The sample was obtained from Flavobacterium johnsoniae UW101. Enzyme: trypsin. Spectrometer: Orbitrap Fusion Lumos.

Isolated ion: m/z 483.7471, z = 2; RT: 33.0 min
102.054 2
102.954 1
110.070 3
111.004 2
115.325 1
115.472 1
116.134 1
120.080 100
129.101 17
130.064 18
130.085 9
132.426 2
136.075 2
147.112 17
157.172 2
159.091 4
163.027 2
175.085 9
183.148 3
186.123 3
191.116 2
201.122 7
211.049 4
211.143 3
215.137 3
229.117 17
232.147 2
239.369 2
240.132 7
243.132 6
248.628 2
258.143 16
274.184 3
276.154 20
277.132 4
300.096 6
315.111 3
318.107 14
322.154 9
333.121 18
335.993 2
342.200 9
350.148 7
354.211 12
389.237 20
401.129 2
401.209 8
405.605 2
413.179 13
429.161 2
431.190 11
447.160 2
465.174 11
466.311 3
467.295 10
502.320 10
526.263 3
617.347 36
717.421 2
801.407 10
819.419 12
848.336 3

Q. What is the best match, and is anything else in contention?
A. {"FW(ox)DIIEK": 0.90}

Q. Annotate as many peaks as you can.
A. 120.080 immonium F | 617.347 y5 | 389.237 y3 | 276.154 y2 | 129.101 y1-18 | 147.112 y1 | 229.117 internal-DI | 258.143 y2-18 | 318.107 internal-W(ox)D | 819.419 y6 | 431.190 internal-W(ox)DI | 465.174 b3 | 502.320 y4 | 801.407 y6-18 | 322.154 a2 | 342.200 internal-DII | 130.085 y1-17 | 401.209 y6-18(2+) | 201.122 internal-DI-28 | 350.148 b2 | 243.132 internal-IE | 159.091 immonium W | 215.137 internal-IE-28 | 447.160 b3-18 | 102.054 immonium E

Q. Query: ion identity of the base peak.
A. m/z 120.080: immonium F, the immonium ion of phenylalanine.

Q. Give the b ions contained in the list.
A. b2 and b3.

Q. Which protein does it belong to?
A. Acetate--CoA ligase (Fjoh_2859, A5FFY2), residues 328 to 334.

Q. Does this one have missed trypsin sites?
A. Missed sites: 0.